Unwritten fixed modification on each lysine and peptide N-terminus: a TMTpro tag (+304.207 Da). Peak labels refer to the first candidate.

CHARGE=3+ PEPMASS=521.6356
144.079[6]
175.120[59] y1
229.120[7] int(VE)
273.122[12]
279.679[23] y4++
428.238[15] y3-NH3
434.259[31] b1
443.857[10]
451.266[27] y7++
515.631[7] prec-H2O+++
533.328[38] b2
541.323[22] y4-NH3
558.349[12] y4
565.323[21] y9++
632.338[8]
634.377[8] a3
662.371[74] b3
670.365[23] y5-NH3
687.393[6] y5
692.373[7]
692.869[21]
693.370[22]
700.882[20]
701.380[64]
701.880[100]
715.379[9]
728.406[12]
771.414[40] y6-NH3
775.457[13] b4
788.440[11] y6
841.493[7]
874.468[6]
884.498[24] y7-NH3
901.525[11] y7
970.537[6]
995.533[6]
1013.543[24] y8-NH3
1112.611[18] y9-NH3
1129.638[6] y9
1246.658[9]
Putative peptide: EVELTEINRR [99%]
Monoisotopic mass: 1561.8749 Da
Mass error: +6.5 ppm
Bonds covered: 7 of 9
Protein: 1-phosphatidylinositol 4,5-bisphosphate phosphodiesterase beta-3 (Plcb3, P51432)
Protein positions: 1118-1127
Species: Mus musculus
Measured neutral mass: 1561.885 Da

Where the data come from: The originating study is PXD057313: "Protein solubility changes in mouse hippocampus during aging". Species sampled: Mus musculus. Hippocampal tissue fractions run on short gels, in-gel trypsin digestion, TMT18-plex labelling, pooled, basic pH RP fractionation, nano C18 90 min gradient LC-MS/MS on Orbitrap Exploris 480, data-dependent HCD. Sample details: run type: fraction series; material: hippocampus; fraction: 27. Proteolysis: trypsin. The instrument in this experiment was Orbitrap Exploris 480; ions were fragmented by HCD.